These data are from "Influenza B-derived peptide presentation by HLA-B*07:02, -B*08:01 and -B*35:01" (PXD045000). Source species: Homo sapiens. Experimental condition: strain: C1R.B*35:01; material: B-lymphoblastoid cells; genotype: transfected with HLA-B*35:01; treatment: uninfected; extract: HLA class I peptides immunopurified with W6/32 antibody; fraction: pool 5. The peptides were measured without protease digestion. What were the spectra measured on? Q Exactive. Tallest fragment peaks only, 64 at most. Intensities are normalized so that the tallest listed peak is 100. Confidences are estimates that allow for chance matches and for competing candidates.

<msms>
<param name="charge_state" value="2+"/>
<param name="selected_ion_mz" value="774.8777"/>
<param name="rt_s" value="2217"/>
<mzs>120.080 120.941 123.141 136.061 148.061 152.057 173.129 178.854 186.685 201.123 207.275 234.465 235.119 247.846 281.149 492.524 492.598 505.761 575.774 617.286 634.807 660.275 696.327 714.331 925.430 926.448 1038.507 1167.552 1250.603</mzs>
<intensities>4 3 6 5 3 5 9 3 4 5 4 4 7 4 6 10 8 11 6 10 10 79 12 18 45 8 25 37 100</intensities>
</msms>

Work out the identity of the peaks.
- 281.149: y2
- 235.119: b2
- 714.331: b6
- 925.430: b8
- 1038.507: b9
- 1167.552: b10
- 634.807: b11 2+
- 696.327: b6-H2O
- 575.774: b10-NH3 2+
- 1250.603: b11-H2O
- 173.129: internal-TV-CO
- 201.123: internal-TV

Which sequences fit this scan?
HPLHNDPNLETVY
Confidence in the match: secure, 99%